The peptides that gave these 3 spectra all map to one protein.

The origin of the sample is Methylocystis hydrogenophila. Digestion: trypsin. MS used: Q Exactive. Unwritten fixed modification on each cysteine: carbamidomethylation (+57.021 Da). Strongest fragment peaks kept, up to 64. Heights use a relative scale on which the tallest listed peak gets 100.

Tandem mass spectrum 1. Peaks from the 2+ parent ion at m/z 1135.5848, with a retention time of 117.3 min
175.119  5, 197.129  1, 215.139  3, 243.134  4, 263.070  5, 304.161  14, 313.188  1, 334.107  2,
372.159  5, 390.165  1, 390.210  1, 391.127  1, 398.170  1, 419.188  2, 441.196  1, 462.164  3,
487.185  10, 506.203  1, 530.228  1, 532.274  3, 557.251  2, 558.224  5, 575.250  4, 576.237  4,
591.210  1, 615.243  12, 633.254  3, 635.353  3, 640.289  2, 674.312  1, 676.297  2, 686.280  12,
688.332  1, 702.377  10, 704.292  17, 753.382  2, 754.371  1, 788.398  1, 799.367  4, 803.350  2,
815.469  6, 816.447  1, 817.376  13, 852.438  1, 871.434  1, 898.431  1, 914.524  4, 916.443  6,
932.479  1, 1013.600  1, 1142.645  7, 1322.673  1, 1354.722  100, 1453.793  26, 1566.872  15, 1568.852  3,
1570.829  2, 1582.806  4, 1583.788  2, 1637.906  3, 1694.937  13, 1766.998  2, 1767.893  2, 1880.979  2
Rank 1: EIM(ox)DAGALVPDEVVIGLIDER (0.99)
Peaks accounted for: 175.119 (y1 +R); 304.161 (y2 +E); 419.188 (y3 +D); 532.274 (y4 +I); 702.377 (y6 +GL); 815.469 (y7 +I); 914.524 (y8 +V); 1013.600 (y9 +V); 1142.645 (y10 +E); 1354.722 (y12 +PD); 1453.793 (y13 +V); 1566.872 (y14 +L); 1637.906 (y15 +A); 1694.937 (y16 +G); 1880.979 (y18 +DA); 243.134 (b2 +EI); 390.165 (b3 +M(ox)); 576.237 (b5 +DA); 633.254 (b6 +G); 704.292 (b7 +A); 817.376 (b8 +L); 916.443 (b9 +V); 932.479 (y18-NH3^2); 372.159 (b3-H2O); 441.196 (b4-CH4SO); 487.185 (b4-H2O); 558.224 (b5-H2O); 615.243 (b6-H2O); 686.280 (b7-H2O); 753.382 (b8-CH4SO); 799.367 (b8-H2O); 898.431 (b9-H2O); 215.139 (a2); 676.297 (a7); 197.129 (int VP); 263.070 (int M(ox)D); 313.188 (int AGAL); 334.107 (int M(ox)DA); 391.127 (int M(ox)DAG)

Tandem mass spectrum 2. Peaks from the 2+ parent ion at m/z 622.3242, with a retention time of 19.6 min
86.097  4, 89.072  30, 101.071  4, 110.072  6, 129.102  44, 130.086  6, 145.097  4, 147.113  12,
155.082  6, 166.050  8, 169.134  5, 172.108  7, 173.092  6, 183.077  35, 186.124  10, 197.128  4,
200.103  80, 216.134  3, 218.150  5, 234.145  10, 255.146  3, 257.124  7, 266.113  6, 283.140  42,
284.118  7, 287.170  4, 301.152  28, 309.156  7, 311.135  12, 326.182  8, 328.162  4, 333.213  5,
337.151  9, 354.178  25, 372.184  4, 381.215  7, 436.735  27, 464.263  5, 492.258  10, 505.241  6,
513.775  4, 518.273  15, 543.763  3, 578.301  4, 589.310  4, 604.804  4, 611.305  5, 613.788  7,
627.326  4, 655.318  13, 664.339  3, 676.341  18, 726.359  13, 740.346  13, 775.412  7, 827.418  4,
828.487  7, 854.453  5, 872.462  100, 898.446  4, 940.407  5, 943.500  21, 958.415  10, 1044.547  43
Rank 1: AQTAPVSAHYAK (0.99)
Peaks accounted for: 147.113 (y1 +K); 218.150 (y2 +A); 381.215 (y3 +Y); 518.273 (y4 +H); 589.310 (y5 +A); 676.341 (y6 +S); 775.412 (y7 +V); 872.462 (y8 +P); 436.735 (y8^2); 943.500 (y9 +A); 1044.547 (y10 +T); 200.103 (b2 +AQ); 301.152 (b3 +T); 372.184 (b4 +A); 129.102 (y1-H2O); 130.086 (y1-NH3); 854.453 (y8-H2O); 513.775 (y10-H2O^2); 183.077 (b2-NH3); 283.140 (b3-H2O); 354.178 (b4-H2O); 505.241 (b10-NH3^2); 172.108 (a2); 145.097 (int TA-CO); 155.082 (int TA-H2O); 169.134 (int PV-CO); 173.092 (int TA); 197.128 (int PV); 492.258 (int PVSAH); 655.318 (int PVSAHY); 101.071 (imm Q); 110.072 (imm H)

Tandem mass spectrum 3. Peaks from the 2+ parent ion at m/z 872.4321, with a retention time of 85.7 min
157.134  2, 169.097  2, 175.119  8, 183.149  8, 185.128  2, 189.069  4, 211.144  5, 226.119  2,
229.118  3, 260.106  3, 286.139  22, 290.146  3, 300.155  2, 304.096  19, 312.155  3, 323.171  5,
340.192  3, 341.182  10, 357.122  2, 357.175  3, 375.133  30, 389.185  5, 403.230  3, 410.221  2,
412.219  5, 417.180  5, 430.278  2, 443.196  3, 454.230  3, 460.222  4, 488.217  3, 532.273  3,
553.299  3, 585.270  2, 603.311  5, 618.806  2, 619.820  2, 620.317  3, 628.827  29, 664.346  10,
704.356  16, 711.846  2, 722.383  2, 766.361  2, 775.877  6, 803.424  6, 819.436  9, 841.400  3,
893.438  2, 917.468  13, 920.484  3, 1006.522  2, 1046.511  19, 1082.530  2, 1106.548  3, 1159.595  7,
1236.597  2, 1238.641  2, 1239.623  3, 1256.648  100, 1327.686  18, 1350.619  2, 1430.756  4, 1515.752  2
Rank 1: IDGMAPIENVTAEIDR (0.99)
Peaks accounted for: 175.119 (y1 +R); 290.146 (y2 +D); 403.230 (y3 +I); 532.273 (y4 +E); 603.311 (y5 +A); 704.356 (y6 +T); 803.424 (y7 +V); 917.468 (y8 +N); 1046.511 (y9 +E); 1159.595 (y10 +I); 1256.648 (y11 +P); 628.827 (y11^2); 1327.686 (y12 +A); 664.346 (y12^2); 1515.752 (y14 +GM); 229.118 (b2 +ID); 286.139 (b3 +G); 417.180 (b4 +M); 488.217 (b5 +A); 585.270 (b6 +P); 1238.641 (y11-H2O); 1239.623 (y11-NH3); 619.820 (y11-H2O^2); 620.317 (y11-NH3^2); 389.185 (a4); 460.222 (a5); 169.097 (int AP); 183.149 (int PI-CO); 189.069 (int GM); 211.144 (int PI); 260.106 (int GMA); 304.096 (int DGM); 357.175 (int IEN); 375.133 (int DGMA); 454.230 (int PIEN); 553.299 (int PIENV)

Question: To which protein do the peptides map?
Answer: Adenylate kinase (adk, A0ABX6EIL0, Methylocystis rosea).

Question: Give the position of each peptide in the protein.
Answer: EIMDAGALVPDEVVIGLIDER (51-71), AQTAPVSAHYAK (156-167), IDGMAPIENVTAEIDR (174-189).

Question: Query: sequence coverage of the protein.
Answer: The sequence coverage is 49 of 195 residues, equal to 25%.